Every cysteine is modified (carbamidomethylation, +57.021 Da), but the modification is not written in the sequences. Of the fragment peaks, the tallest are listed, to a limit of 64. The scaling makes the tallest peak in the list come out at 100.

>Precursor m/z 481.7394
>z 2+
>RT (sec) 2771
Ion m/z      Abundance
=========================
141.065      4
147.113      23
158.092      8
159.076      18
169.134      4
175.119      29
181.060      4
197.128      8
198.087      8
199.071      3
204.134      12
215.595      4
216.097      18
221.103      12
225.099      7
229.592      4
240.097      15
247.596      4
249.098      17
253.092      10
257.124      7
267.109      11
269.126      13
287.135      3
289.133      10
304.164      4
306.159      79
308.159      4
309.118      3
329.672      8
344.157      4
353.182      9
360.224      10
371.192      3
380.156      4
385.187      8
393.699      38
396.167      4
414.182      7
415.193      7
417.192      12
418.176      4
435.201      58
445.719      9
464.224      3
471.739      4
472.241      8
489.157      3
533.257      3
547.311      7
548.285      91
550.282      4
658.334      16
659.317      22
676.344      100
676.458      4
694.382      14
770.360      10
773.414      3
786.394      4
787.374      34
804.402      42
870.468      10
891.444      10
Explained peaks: {"175.119": "y1", "306.159": "y2", "435.201": "y3", "548.285": "y4", "676.344": "y5", "804.402": "y6", "159.076": "b2", "287.135": "b3", "415.193": "b4", "158.092": "y1-17", "289.133": "y2-17", "417.192": "y3-18", "418.176": "y3-17", "658.334": "y5-18", "659.317": "y5-17", "329.672": "y5-18^2+", "786.394": "y6-18", "787.374": "y6-17", "393.699": "y6-18^2+", "141.065": "b2-18", "269.126": "b3-18", "198.087": "internal SQ-18", "216.097": "internal SQ", "257.124": "internal QQ", "344.157": "internal SQQ", "353.182": "internal QLE-18", "371.192": "internal QLE"}
Rank 1: ASQQLEMR - very strong
Chemical formula: C38H67N13O14S
Monoisotopic mass: 961.4651 Da
Error: -0.9 ppm
Cleavages seen: 6 of 7
Protein: Adventurous gliding motility protein U (B9G79_11430, A0A1Z3N9J3)
Taxon: Bdellovibrio bacteriovorus

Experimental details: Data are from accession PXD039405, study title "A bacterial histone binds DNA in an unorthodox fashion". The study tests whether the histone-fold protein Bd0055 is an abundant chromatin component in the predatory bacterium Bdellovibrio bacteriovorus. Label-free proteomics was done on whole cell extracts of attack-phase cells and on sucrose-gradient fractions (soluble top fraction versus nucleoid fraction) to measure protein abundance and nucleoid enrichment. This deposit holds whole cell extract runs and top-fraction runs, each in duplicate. Proteins were digested with trypsin. Note that fragmentation was by HCD.